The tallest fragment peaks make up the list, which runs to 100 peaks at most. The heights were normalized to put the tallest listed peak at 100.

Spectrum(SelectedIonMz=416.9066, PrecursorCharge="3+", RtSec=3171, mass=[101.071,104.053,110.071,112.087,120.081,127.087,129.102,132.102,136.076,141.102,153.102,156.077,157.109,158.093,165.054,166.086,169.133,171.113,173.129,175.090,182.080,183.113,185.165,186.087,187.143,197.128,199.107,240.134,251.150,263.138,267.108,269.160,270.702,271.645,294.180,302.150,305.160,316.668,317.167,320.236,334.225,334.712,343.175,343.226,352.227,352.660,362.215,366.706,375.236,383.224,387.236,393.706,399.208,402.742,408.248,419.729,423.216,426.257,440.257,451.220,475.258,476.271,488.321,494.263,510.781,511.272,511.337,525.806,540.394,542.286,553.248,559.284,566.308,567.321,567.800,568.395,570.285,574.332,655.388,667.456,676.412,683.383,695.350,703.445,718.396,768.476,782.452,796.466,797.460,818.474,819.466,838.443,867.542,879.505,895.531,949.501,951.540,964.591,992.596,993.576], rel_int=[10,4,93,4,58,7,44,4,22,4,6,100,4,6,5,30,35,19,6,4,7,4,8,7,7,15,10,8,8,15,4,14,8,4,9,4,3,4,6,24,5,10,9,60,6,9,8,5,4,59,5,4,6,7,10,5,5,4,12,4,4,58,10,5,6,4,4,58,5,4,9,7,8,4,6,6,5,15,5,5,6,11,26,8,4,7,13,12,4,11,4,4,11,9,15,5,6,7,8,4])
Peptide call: TPVIDRGIQLH (0.99)
Mods: none
Calculated monoisotopic mass: 1247.6986 Da
Backbone bonds with an ion: 8 of 10
Organism: Homo sapiens
Observed mass: 1247.698 Da
Stretches of unproven order: G7-Q9
Assignments: 156.08 y1; 110.07 imm(H); 383.22 y10+++; 525.81 y9++; 476.27 y8++; 171.11 a2; 574.33 y10++; 269.16 y2; 199.11 b2; 101.07 imm(Q); 251.15 y2-H2O; 362.22 y6++; 951.54 y8; 419.73 y7++; 567.32 y5; 112.09 imm(R-NH3); 838.44 y7

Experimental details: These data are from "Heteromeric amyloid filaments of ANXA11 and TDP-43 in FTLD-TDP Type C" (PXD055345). Taxon: Homo sapiens. The sample was digested using chymotrypsin. Mass spectrometer Q Exactive Plus, fragmentation HCD.